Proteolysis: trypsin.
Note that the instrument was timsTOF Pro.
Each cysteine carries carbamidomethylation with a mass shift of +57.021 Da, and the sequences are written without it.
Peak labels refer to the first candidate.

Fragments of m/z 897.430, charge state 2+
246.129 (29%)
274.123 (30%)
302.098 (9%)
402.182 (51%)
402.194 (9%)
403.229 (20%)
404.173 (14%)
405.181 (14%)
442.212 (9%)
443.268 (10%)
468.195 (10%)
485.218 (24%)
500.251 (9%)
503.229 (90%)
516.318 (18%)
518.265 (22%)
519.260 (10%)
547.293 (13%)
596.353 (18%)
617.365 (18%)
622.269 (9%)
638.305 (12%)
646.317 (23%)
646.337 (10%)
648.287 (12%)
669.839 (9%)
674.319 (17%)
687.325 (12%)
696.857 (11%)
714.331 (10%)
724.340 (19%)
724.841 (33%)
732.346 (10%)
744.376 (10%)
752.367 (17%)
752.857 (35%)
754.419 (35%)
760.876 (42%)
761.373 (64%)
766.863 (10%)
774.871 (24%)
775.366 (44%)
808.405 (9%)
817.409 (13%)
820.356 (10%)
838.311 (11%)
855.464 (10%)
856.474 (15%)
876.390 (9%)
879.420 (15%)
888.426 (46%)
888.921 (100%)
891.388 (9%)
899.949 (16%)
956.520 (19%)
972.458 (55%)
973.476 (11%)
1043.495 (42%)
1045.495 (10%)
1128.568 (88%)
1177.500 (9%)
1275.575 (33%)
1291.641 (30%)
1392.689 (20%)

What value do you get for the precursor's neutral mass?
1792.845 Da; that is (m/z − 1.00728) times 2.

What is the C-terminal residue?
R = arginine.

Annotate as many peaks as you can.
a2: 246.13
b2: 274.12
b3: 402.18
y3: 403.23
b4-18: 485.22
b4: 503.23
y4: 516.32
y5: 617.37
y11(2+): 646.32
b5-18: 648.29
y13-17(2+): 752.37
y6: 754.42
y13(2+): 760.88
y13(2+) 13C: 761.37
y14-18(2+): 808.41
y14(2+): 817.41
y7: 855.46
prec-18(2+): 888.43
prec-17(2+): 888.92
y8: 956.52
y10: 1128.57
b10: 1177.50
y11: 1291.64
y12: 1392.69

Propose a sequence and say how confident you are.
- CIQTYGDTTHTLVER (0.99)